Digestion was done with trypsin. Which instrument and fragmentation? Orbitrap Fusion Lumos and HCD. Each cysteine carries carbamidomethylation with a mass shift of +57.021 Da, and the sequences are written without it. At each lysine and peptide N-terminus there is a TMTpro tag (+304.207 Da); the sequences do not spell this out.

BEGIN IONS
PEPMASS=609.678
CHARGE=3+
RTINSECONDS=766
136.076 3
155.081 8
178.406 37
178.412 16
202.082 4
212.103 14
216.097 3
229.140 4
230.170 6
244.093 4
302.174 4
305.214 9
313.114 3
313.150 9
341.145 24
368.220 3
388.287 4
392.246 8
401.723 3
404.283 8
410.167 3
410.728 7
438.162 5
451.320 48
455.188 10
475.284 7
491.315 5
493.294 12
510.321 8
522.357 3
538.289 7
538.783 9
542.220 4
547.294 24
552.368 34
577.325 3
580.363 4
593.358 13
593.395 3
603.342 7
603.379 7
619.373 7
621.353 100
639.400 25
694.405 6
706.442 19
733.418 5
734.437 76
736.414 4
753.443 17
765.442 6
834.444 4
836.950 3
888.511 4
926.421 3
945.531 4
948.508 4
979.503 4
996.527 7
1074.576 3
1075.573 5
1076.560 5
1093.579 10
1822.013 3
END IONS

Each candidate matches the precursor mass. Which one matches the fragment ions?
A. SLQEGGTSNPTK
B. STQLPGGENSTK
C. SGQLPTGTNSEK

B fits best. Series b and y, matched ions: 3 for A, 14 for B and 6 for C.

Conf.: confident, 99%
Annotation: 621.35 b3, 734.44 b4, 451.32 y1, 552.37 y2, 639.40 y3, 547.29 y8 2+, 341.15 internal-PGGE, 706.44 a4, 753.44 y4, 212.10 internal-PGG, 593.36 a3, 493.29 b2, 1093.58 y8, 455.19 internal-PGGEN, 538.78 y8-NH3 2+, 305.21 cleaved tag, 392.25 b1, 155.08 internal-PG, 475.28 b2-H2O, 996.53 y7, 538.29 y8-H2O 2+, 603.34 b3-H2O, 1076.56 y8-NH3, 1075.57 y8-H2O, 979.50 y7-NH3, 542.22 internal-PGGENS, 945.53 b7, 888.51 b6, 244.09 internal-EN, 202.08 internal-NS, 736.41 y4-NH3, 1074.58 b8, 216.10 internal-EN-CO, 368.22 y4-H2O 2+
Another precursor seems to contribute: VSQNSQLANEK, 3+, precursor 609.35. Ions: 491.32 b2, 580.36 y2, 619.37 b3, 694.41 y3, 733.42 b4, 765.44 y4, 948.51 b6